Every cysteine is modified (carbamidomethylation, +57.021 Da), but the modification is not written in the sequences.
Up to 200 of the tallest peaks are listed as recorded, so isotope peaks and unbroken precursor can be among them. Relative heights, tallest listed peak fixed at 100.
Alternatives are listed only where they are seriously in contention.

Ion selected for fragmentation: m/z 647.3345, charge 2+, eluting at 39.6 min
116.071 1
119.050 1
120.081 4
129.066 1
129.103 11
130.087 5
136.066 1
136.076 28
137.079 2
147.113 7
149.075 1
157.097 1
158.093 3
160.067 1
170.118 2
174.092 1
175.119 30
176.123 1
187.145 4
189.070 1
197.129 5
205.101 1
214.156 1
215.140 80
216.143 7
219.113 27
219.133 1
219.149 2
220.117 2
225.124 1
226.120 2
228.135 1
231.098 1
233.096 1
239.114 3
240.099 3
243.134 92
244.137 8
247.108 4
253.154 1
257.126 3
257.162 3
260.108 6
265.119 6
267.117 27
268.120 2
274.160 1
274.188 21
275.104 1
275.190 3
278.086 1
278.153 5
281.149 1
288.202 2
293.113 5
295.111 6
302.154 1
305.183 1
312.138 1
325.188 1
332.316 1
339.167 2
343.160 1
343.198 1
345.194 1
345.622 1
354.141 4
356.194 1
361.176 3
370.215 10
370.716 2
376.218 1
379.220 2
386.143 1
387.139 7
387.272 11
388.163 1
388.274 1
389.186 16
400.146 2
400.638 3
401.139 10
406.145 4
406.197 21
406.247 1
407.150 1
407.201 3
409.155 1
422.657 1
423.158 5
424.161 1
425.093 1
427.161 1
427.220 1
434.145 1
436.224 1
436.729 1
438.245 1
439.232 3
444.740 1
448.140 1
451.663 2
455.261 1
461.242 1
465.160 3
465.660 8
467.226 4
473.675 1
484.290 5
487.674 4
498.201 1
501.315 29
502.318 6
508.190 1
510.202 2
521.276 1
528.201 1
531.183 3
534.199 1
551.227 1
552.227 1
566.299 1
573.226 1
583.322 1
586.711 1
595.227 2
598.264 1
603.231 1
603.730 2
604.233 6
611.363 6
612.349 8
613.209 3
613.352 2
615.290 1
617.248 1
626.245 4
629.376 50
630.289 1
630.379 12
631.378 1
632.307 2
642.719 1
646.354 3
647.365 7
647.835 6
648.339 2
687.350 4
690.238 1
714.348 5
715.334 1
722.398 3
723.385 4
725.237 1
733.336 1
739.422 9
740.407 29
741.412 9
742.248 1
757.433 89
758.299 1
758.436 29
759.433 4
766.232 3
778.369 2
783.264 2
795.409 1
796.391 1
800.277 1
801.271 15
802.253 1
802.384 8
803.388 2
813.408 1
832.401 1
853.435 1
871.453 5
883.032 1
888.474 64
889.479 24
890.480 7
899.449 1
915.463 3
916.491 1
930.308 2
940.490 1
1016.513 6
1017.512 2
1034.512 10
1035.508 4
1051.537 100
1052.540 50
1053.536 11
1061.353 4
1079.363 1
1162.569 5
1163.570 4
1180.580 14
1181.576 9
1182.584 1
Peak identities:
y1 +R: 175.12
y2 +V: 274.19
y3 +L: 387.27
y4 +N: 501.32
y5 +Q: 629.38
y6 +Q: 757.43
y6++: 379.22
y7 +M: 888.47
y7++: 444.74
y8 +Y: 1051.54
y9 +E: 1180.58
b2 +IE: 243.13
b3 +Y: 406.20
y1-NH3: 158.09
y2-NH3: 257.16
y4-NH3: 484.29
y5-NH3: 612.35
y6-NH3: 740.41
y7-NH3: 871.45
y7-NH3++: 436.22
y8-NH3: 1034.51
y9-H2O: 1162.57
b2-H2O: 225.12
a2: 215.14
int. NL: 228.14
int. QQ: 257.13
int. MQ: 260.11
int. EY-CO: 265.12
int. YM-CO: 267.12
int. EY-H2O: 275.10
int. EY: 293.11
int. YM: 295.11
int. QNL: 356.19
int. MQQ: 388.16
int. QNLV: 455.26
int. YMQQ: 551.23
imm. Y: 136.08
imm. Y isotope: 137.08
y1 isotope: 176.12
a2 isotope: 216.14
b2 isotope: 244.14
int. YM-CO isotope: 268.12
y2 isotope: 275.19
y3 isotope: 388.27
b3 isotope: 407.20
y7-NH3++ isotope: 436.73
y4 isotope: 502.32
y5-NH3 isotope: 613.35
y5 isotope: 630.38
y5 2nd isotope: 631.38
y6-NH3 isotope: 741.41
y6 isotope: 758.44
y6 2nd isotope: 759.43
y7 isotope: 889.48
y7 2nd isotope: 890.48
y8-NH3 isotope: 1035.51
y8 isotope: 1052.54
y8 2nd isotope: 1053.54
y9-H2O isotope: 1163.57
y9 isotope: 1181.58
y9 2nd isotope: 1182.58
Proposed sequence: IEYMQQNLVR
Match probability: 99%
PTMs: none
Molecular formula: C56H92N16O17S
Mass error: -0.2 ppm
Bonds covered: 9 of 9
Source protein: Box C/D snoRNA protein 1 (ZNHIT6, Q9NWK9)
Organism: Homo sapiens

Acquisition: The sample material stems from Homo sapiens. Protein digestion was performed with trypsin. Fragmentation used: HCD.